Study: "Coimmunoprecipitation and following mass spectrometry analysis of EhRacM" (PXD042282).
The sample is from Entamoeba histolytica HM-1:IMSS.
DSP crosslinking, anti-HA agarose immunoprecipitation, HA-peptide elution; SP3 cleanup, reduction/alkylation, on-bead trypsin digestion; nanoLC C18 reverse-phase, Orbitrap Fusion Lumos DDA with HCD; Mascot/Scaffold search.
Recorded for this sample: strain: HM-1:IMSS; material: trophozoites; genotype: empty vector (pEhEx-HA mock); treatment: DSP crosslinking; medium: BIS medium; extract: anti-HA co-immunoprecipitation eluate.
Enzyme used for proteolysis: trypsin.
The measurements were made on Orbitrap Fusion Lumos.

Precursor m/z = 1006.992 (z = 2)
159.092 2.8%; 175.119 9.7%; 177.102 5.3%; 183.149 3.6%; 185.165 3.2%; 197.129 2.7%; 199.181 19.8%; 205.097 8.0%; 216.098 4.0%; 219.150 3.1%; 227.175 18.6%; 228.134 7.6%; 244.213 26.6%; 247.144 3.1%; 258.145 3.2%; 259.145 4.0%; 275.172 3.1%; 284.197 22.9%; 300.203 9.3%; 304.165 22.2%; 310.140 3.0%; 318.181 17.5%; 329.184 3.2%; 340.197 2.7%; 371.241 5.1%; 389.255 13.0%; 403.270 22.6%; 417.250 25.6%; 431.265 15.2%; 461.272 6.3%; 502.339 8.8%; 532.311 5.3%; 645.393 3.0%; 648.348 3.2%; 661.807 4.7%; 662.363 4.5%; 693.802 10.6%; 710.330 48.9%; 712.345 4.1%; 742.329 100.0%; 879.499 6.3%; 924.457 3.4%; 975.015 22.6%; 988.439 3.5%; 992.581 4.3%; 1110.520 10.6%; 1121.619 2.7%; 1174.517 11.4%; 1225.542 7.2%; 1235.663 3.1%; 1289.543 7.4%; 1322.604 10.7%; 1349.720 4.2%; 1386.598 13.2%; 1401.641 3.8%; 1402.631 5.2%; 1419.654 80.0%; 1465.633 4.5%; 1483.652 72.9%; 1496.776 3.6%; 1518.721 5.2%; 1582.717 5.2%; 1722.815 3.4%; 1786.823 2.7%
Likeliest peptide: IIGFVPPDGEFELM[Oxidation]NYR, probability 99%
Share of listed intensity explained: 77% | Bond coverage: 9 of 16 | Observed mass: 2011.969 Da | Order taken from the database: G9-E12, L13-Y16
Annotation:
| m/z | ion |
|---|---|
| 175.119 | y1 |
| 177.102 | internal GF-CO |
| 197.129 | internal VP |
| 199.181 | a2 |
| 205.097 | internal GF |
| 219.150 | internal FV-CO |
| 227.175 | b2 |
| 247.144 | internal FV |
| 284.197 | b3 |
| 304.165 | internal GFV |
| 310.140 | internal PPD |
| 318.181 | internal IGF |
| 403.270 | a4 |
| 417.250 | internal IGFV |
| 431.265 | b4 |
| 648.348 | y5-CH4SO |
| 661.807 | y11-CH4SO++ |
| 693.802 | y11++ |
| 710.330 | y12-CH4SO++ |
| 712.345 | y5 |
| 742.329 | y12++ |
| 924.457 | y7-CH4SO |
| 1110.520 | y9-CH4SO |
| 1174.517 | y9 |
| 1225.542 | y10-CH4SO |
| 1289.543 | y10 |
| 1322.604 | y11-CH4SO |
| 1386.598 | y11 |
| 1419.654 | y12-CH4SO |
| 1465.633 | y12-H2O |
| 1483.652 | y12 |
| 1518.721 | y13-CH4SO |
| 1582.717 | y13 |
| 1722.815 | y15-CH4SO |
| 1786.823 | y15 |